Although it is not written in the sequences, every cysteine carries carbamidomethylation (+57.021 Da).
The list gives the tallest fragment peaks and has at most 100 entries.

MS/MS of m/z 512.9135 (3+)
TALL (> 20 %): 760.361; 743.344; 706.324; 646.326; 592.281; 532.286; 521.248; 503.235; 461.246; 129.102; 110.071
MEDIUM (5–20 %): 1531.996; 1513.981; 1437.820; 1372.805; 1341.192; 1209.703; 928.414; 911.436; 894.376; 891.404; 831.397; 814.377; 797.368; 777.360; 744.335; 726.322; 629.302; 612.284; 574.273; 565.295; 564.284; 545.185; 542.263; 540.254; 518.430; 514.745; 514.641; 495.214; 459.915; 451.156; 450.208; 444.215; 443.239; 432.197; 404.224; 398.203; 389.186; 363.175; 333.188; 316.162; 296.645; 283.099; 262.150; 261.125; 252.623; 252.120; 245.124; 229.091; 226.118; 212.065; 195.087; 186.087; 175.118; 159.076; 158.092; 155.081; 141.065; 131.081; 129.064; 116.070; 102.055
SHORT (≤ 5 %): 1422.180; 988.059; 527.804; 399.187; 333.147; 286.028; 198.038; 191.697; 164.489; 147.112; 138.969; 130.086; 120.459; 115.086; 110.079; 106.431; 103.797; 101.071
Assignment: HGPASAANANNAGAASR, almost certain, 99%
Modifications: none | Calculated monoisotopic mass: 1535.7189 Da | Mass error: -0.2 ppm | Share of listed intensity explained: 72% | Bonds covered: 14 of 16 | Observed mass: 1535.719 Da | Residues whose order the peaks leave open: H1-G2, P3-A4
Matched peaks: 175.118 y1+ +R, 262.150 y2+ +S, 333.188 y3+ +A, 404.224 y4+ +A, 461.246 y5+ +G, 532.286 y6+ +A, 646.326 y7+ +N, 760.361 y8+ +N, 831.397 y9+ +A, 195.087 b2+ +HG, 363.175 b4+ +PA, 450.208 b5+ +S, 521.248 b6+ +A, 261.125 b6++, 592.281 b7+ +A, 296.645 b7++, 706.324 b8+ +N, 777.360 b9+ +A, 389.186 b9++, 891.404 b10+ +N, 158.092 y1-NH3+, 245.124 y2-NH3+, 316.162 y3-NH3+, 443.239 y5-H2O+, 444.215 y5-NH3+, 629.302 y7-NH3+, 743.344 y8-NH3+, 814.377 y9-NH3+, 928.414 y10-NH3+, 432.197 b5-H2O+, 252.120 b6-H2O++, 574.273 b7-H2O+, 564.284 a7+, 101.071 AG-CO internal, 129.064 AG internal, 131.081 AS-CO internal, 141.065 AS-H2O internal, 155.081 GP internal, 159.076 AS internal, 186.087 AN internal, 226.118 GPA internal, 229.091 NN internal, 398.203 PASAA internal, 110.071 immonium H

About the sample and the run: Sample details: run type: standard. Fragmentation: HCD. No biological sample was used; the peptides were synthesised.